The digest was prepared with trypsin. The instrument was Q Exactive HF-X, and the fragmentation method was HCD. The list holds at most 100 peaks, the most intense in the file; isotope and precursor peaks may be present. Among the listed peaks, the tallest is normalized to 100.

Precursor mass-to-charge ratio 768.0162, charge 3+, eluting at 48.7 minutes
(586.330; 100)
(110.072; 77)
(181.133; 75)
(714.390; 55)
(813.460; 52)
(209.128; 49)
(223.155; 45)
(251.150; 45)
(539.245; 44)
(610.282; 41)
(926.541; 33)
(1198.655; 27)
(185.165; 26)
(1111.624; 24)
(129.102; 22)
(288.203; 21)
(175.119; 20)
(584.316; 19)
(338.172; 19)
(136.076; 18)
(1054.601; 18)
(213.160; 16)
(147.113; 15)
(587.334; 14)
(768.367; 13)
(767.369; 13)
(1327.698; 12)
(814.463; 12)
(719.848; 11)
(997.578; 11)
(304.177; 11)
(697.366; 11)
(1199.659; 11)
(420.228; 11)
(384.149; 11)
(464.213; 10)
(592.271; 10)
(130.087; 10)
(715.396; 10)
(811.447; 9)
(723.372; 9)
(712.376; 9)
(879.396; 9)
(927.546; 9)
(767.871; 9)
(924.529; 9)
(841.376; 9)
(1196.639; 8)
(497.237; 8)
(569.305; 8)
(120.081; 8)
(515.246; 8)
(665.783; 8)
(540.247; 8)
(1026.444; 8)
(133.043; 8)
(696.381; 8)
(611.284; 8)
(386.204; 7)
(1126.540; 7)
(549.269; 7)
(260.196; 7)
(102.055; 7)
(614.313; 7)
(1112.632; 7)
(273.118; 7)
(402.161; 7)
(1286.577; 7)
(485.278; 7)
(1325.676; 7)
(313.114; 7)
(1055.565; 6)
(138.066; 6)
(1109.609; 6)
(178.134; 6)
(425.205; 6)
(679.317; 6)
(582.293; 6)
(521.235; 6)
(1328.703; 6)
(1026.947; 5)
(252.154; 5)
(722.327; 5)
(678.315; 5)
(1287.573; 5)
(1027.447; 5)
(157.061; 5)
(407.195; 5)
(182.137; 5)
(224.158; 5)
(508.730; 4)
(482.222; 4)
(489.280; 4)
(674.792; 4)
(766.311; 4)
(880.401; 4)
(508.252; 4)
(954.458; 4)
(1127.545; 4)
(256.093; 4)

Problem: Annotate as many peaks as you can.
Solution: 147.113 y1, 260.196 y2, 420.228 y3, 549.269 y4, 678.315 y5, 841.376 y6, 954.458 y7, 1126.540 y9, 1286.577 y10, 1026.444 y18++, 251.150 b2, 508.252 b5, 679.317 b7, 879.396 b9, 508.730 b10++, 674.792 b13++, 129.102 y1-H2O, 130.087 y1-NH3, 304.177 b3-H2O, 665.783 b13-H2O++, 722.327 b14-H2O++, 223.155 a2, 102.055 imm E, 110.072 imm H, 133.043 imm C(cam), 136.076 imm Y, 224.158 a2 isotope, 252.154 b2 isotope, 880.401 b9 isotope, 1026.947 y18++ isotope, 1027.447 y18++ 2nd isotope, 1127.545 y9 isotope, 1287.573 y10 isotope

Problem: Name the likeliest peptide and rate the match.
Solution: HLAADGNAEHC[Carbamidomethyl]ATLYEEC[Carbamidomethyl]LK
Confidence in the match: 99%

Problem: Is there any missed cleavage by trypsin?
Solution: No site was missed.